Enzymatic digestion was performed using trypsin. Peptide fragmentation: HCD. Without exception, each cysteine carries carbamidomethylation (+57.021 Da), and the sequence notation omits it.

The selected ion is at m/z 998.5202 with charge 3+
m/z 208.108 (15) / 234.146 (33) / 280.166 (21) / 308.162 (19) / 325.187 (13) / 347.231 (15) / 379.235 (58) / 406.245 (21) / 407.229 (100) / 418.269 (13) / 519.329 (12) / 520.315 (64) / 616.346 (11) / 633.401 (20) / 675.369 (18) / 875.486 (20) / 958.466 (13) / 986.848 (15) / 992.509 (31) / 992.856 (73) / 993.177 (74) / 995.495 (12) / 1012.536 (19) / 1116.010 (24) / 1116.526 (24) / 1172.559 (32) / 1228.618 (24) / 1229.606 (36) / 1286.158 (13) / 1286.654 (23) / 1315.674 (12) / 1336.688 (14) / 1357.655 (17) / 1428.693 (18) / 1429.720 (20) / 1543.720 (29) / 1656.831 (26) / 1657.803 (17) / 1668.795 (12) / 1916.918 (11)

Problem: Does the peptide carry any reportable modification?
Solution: None.

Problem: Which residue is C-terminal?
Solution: K = lysine.

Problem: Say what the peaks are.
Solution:
234.146,y2+
347.231,y3+
418.269,y4+
675.369,y6+
875.486,y8+
1012.536,y9+
1228.618,y11+
1357.655,y12+
1428.693,y13+
1543.720,y14+
1656.831,y15+
958.466,y18++
1116.010,y21++
1172.559,y22++
325.187,b3+
208.108,b2-H2O+
308.162,b3-NH3+
406.245,b4-H2O+
407.229,b4-NH3+
519.329,b5-H2O+
520.315,b5-NH3+
633.401,b6-NH3+
992.509,precursor-H2O+++
992.856,precursor-NH3+++

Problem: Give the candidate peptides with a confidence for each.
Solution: QPVVLLLDEATSALDAESEHTVQEAISK, almost certain

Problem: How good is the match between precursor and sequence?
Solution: Theory gives m/z 998.5153; the error is then +4.9 ppm.

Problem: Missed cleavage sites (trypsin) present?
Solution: No.

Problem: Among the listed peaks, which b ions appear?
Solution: b3.

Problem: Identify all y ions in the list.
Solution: y2, y3, y4, y6, y8, y9, y11, y12, y13, y14, y15, y18, y21 and y22.